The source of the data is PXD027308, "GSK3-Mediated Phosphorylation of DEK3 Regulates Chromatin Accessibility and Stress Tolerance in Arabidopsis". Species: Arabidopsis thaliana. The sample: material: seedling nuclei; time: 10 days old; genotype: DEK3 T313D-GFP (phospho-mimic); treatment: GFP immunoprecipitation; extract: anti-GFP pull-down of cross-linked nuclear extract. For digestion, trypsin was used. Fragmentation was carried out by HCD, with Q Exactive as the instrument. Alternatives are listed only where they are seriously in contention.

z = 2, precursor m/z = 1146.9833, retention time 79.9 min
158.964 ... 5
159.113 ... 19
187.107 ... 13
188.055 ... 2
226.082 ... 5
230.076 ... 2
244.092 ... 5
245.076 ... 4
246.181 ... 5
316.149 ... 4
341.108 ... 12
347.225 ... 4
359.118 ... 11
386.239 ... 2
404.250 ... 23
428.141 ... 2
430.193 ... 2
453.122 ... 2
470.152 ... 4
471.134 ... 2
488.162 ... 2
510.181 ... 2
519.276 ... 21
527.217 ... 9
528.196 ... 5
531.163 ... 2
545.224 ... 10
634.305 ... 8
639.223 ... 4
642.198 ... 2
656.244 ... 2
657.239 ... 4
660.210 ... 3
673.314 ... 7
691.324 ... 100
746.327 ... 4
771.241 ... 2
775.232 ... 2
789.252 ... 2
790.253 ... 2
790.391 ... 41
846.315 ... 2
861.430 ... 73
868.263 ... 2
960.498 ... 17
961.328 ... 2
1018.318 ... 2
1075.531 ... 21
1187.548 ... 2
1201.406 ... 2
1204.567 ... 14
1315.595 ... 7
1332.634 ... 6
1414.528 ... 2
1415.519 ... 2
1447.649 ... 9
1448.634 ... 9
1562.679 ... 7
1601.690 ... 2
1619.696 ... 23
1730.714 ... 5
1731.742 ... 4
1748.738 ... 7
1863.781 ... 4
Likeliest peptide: SVENDEGDDQEDVAVGDDGTVK, probability 99%
Mods: none; Formula: C90H141N25O45; Calculated monoisotopic mass: 2291.9513 Da; Mass error: +0.3 ppm; Intensity explained: 90%; Bonds covered: 19 of 21; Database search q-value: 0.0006; Precursor neutral mass: 2291.952 Da; Stretches of unproven order: S1-V2, V21-K22
Identified fragments: {"y7": 691.324, "y9": 861.430, "y8": 790.391, "y16": 1619.696, "y4": 404.250, "y5": 519.276, "y11": 1075.531, "a2": 159.113, "y10": 960.498, "y12": 1204.567, "b2": 187.107, "internal END-H2O": 341.108, "internal END": 359.118, "b5": 545.224, "y14": 1447.649, "b5-H2O": 527.217, "y6": 634.305, "y15": 1562.679, "y13-NH3": 1315.595, "y17": 1748.738, "y7-H2O": 673.314, "y13": 1332.634, "internal EN-H2O": 226.082, "y2": 246.181, "internal EN": 244.092, "b5-NH3": 528.196, "y17-H2O": 1730.714, "b3": 316.149, "y18": 1863.781, "b6-NH3": 657.239, "internal DE": 245.076, "y3": 347.225, "b13-NH3": 1415.519, "y16-H2O": 1601.690, "y12-NH3": 1187.548, "y4-H2O": 386.239, "b13-H2O": 1414.528, "internal ND": 230.076, "b11-NH3": 1201.406, "b6-H2O": 656.244, "b4": 430.193, "internal ENDE": 488.162, "b9": 961.328, "b8": 846.315}